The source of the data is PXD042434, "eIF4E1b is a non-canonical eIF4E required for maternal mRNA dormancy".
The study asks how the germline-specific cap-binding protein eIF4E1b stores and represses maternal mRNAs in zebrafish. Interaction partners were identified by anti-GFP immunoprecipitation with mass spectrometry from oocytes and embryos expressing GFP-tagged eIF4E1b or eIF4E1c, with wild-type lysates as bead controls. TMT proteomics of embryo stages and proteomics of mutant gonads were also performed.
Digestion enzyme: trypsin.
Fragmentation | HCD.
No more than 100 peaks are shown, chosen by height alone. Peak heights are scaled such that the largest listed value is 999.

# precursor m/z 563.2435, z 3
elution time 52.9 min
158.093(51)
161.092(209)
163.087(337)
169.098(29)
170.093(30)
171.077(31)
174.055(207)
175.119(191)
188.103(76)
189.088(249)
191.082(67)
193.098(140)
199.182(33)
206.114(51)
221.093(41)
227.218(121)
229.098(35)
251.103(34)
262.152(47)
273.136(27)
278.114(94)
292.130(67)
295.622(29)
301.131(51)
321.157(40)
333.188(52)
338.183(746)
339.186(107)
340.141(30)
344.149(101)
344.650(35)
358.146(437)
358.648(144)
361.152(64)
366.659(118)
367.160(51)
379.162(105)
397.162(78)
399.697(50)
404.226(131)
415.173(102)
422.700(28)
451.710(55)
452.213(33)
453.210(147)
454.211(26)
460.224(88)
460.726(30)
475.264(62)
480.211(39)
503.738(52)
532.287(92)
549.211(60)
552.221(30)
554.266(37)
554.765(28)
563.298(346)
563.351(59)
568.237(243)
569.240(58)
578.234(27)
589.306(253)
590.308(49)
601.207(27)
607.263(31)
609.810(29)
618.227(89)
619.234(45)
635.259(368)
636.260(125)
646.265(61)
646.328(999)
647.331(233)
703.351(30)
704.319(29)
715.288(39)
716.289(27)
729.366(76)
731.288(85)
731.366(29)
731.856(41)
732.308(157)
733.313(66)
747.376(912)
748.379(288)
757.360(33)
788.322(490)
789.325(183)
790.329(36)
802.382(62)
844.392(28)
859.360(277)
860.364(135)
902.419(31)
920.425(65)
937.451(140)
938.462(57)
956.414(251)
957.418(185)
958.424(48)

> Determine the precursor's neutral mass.
1686.709 Da = 3 × (m/z − 1.00728).

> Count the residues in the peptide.
14 residues long.

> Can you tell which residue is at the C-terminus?
Arginine, written R.

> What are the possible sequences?
* NYHYGPPAGYDDYR: confident, 99%

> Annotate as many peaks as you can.
y2 = 338.183 | y6 = 788.322 | b6-NH3²⁺ = 358.146 | b5 = 635.259 | y7 = 859.360 | y8 = 956.414 | y4 = 568.237 | y1 = 175.119 | y8+i = 957.418 | y6+i = 789.325 | b6 = 732.308 | y3 = 453.210 | b6-NH3²⁺+i = 358.648 | y7+i = 860.364 | b5+i = 636.260 | b6²⁺ = 366.659 | y2+i = 339.186 | b3 = 415.173 | b2 = 278.114 | b5-NH3 = 618.227 | b3-H2O = 397.162 | internal AGY = 292.130 | b6+i = 733.313 | y4+i = 569.240 | y1-NH3 = 158.093 | b6²⁺+i = 367.160 | y8+2i = 958.424 | internal PAGYDD = 619.234 | y2-NH3 = 321.157 | b6-NH3 = 715.288 | y6+2i = 790.329 | a5 = 607.263 | a6 = 704.319 | b4 = 578.234 | b6-NH3+i = 716.289 | y3+i = 454.211

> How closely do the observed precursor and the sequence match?
Taking 563.2427 as the calculated m/z, the error equals +1.4 ppm.

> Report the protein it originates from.
Catenin delta-1 isoform X1 (ctnnd1, A0A8M9Q686), residues 175 to 188.